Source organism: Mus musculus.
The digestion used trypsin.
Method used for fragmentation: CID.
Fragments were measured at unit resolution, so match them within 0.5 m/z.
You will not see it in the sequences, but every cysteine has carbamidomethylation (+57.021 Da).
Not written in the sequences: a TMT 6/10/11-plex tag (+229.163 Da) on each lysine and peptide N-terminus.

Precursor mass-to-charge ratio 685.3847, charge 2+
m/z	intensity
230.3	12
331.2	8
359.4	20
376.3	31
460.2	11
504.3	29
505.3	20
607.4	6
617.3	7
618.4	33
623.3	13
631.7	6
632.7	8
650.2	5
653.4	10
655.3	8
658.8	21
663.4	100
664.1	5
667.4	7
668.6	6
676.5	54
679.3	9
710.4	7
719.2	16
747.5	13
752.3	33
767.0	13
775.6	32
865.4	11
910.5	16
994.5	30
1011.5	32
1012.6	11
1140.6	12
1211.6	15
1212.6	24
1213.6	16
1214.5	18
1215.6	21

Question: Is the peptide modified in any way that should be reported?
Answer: No, nothing to report.

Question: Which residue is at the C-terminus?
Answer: Lysine (K)

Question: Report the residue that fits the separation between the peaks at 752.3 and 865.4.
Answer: They sit 113.1 apart, and that matches leucine or isoleucine (L/I) (residue mass 113.1).

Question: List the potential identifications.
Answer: {"ETYELEK": "almost certain, 99%"}

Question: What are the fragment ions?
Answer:
m/z 331.2: a1
m/z 359.4: b1
m/z 376.3: y1
m/z 460.2: b2
m/z 618.4: y3
m/z 623.3: b3
m/z 676.5: precursor-H2O^2
m/z 747.5: y4
m/z 752.3: b4
m/z 865.4: b5
m/z 910.5: y5
m/z 994.5: b6
m/z 1011.5: y6
m/z 1012.6: y6 isotope

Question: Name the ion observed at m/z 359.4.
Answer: The identity of the m/z 359.4 peak is b1: the first residue (E), charge 1+.

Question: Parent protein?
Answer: Mitochondrial assembly of ribosomal large subunit protein 1 (Malsu1, Q9CWV0), residues 180 to 186.

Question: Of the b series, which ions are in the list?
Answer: b1, b2, b3, b4, b5 and b6.

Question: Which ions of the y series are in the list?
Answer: y1, y3, y4, y5 and y6.